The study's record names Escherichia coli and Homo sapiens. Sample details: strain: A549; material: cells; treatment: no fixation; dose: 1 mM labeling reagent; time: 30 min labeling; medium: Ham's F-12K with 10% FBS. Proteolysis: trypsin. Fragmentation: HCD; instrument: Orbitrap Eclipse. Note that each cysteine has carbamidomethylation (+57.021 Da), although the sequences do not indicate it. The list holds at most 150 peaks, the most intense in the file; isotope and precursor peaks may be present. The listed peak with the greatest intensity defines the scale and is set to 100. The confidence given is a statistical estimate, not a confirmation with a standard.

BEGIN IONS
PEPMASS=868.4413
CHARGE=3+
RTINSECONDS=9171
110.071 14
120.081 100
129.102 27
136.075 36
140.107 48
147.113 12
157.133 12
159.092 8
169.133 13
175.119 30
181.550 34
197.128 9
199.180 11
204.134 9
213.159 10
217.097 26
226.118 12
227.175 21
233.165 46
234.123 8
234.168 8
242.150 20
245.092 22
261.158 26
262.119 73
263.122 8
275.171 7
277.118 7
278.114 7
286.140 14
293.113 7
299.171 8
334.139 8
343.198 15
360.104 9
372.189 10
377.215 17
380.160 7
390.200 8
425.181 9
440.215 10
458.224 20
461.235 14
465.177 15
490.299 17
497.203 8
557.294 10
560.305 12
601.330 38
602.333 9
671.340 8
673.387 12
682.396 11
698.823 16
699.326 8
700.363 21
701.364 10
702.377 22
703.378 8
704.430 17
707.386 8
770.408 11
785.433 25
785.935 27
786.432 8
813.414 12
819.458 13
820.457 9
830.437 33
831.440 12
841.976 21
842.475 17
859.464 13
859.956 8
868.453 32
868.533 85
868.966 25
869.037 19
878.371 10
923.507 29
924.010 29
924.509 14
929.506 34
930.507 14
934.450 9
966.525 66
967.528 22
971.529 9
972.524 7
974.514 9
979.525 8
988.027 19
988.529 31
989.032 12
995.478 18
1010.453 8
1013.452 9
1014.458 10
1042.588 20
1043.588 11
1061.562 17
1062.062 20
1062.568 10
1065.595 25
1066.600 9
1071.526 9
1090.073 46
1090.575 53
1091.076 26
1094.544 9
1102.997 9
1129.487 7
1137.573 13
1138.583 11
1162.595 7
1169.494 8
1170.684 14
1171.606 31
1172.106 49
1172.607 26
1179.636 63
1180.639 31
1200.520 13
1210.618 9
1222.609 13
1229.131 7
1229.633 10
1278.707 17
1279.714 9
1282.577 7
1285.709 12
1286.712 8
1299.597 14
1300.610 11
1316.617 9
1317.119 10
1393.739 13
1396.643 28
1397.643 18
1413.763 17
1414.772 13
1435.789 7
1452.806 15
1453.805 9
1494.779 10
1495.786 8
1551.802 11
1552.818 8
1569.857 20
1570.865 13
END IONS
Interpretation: FNYGFEYLGVQDKLVQTPLTDR
Confidence in the match: 0.99
Elemental formula: C120H179N29O36
Calculated monoisotopic mass: 2602.3068 Da
Precursor error: -1.8 ppm
Organism: Homo sapiens
Assigned peaks: Imm-F 120.08, Imm-Y 136.08, y(1)+ 175.12, a(2)+ 234.12, b(2)-NH3+ 245.09, b(2)+ 262.12, b(2)+ 13C 263.12, int(GFE) 334.14, int(QDK) 372.19, b(3)+ 425.18, b(4)-NH3+ 465.18, int(YGFE) 497.20, y(5)+ 601.33, y(5)+ 13C 602.33, y(6)+ 702.38, y(6)+ 13C 703.38, y(12)++ 707.39, y(14)++ 785.43, y(14)++ 13C 785.94, y(14)++ 13C2 786.43, y(7)-NH3+ 813.41, y(7)+ 830.44, y(7)+ 13C 831.44, y(15)++ 841.98, y(15)++ 13C 842.48, y(16)++ 923.51, y(16)++ 13C 924.01, y(16)++ 13C2 924.51, y(8)+ 929.51, y(8)+ 13C 930.51, y(17)++ 988.03, y(17)++ 13C 988.53, y(17)++ 13C2 989.03, y(9)+ 1042.59, y(9)+ 13C 1043.59, y(18)++ 1061.56, y(18)++ 13C 1062.06, y(18)++ 13C2 1062.57, y(19)++ 1090.07, y(19)++ 13C 1090.58, y(19)++ 13C2 1091.08, y(20)-H2O++ 1162.60, y(10)+ 1170.68, y(20)++ 1171.61, y(20)++ 13C 1172.11, y(20)++ 13C2 1172.61, y(11)+ 1285.71, y(11)+ 13C 1286.71, y(12)+ 1413.76, y(12)+ 13C 1414.77, y(14)+ 1569.86, y(14)+ 13C 1570.87